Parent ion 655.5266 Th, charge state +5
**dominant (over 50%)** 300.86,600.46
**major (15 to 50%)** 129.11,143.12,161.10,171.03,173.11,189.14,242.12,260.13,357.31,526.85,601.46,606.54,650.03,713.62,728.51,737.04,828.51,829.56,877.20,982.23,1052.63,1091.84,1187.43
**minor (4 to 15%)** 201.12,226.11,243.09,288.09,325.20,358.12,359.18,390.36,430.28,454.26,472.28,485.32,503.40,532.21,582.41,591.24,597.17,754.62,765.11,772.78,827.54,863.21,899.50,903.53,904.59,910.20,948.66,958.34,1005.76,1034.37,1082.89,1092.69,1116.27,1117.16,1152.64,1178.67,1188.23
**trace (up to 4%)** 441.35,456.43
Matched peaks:
390.36 y3+
503.40 y4+
600.46 y5+
300.86 y5++
713.62 y6+
357.31 y6++
828.51 y7+
899.50 y8+
863.21 y16++
1091.84 y21++
877.20 y25+++
910.20 y26+++
982.23 y28+++
1005.76 y29+++
189.14 b2+
260.13 b3+
129.11 y1-H2O+
485.32 y4-H2O+
582.41 y5-H2O+
171.03 b2-H2O+
242.12 b3-H2O+
161.10 a2+
601.46 y5+ isotope
829.56 y7+ isotope
Best candidate: STAATDVNGFKPSGSENPKNNGNSADLPLSRK, probability 90%
Calculated monoisotopic mass: 3272.6022 Da
Cleavages seen: 13 of 31
Order not fixed by the main ion series: S1-T2, T5-D6, N8-K11, P12-E16, N17-S24, S30-K32

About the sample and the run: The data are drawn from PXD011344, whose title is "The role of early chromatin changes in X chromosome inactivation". This sample is of Mus musculus origin. Sample conditions: strain: TX1072 female embryonic stem cell line or derived clone; material: embryonic stem cell nuclear extract; extract: anti-FLAG immunoprecipitation, on-bead digest. enzyme=trypsin. For these measurements the instrument was Orbitrap Fusion and fragmentation was done by HCD. Fragment masses are of low resolution, good to about 0.5 m/z.